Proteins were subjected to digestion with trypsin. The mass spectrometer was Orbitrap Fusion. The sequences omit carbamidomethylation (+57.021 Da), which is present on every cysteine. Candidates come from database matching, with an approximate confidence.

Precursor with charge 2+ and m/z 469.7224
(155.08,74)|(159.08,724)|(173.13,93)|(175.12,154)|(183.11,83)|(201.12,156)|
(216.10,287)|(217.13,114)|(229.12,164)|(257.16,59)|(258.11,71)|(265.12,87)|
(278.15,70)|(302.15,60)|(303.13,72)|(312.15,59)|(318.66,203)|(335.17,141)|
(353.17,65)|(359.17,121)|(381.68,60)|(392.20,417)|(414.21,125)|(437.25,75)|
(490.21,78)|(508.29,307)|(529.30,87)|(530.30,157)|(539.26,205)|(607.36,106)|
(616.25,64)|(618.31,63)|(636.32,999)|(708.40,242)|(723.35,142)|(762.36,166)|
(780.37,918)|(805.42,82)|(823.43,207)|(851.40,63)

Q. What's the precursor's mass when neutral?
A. Computed: 937.430 Da. Method: (m/z − 1.00728) × 2.

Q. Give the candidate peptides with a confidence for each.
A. SAGSPFGGMK
Estimated probability: 99%

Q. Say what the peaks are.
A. 159.08 (b2); 216.10 (b3); 278.15 (y2); 302.15 (internal-PFG); 303.13 (b4); 318.66 (y6^2+); 335.17 (y3); 353.17 (y7-18^2+); 359.17 (internal-PFGG); 381.68 (y8-18^2+); 392.20 (y4); 490.21 (internal-PFGGM); 539.26 (y5); 636.32 (y6); 723.35 (y7); 762.36 (y8-18); 780.37 (y8); 851.40 (y9)

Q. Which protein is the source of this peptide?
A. Aldehyde dehydrogenase family protein (SPO3382, Q5LN30, Ruegeria pomeroyi), residues 442 to 451.

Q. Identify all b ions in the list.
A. b2, b3 and b4.

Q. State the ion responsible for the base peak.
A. The signal at m/z 636.32 corresponds to y6, namely the last 6 residues (PFGGMK), charge 1+.

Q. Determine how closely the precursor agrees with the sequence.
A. The calculated value is m/z 469.7237, and the resulting error is -2.7 ppm.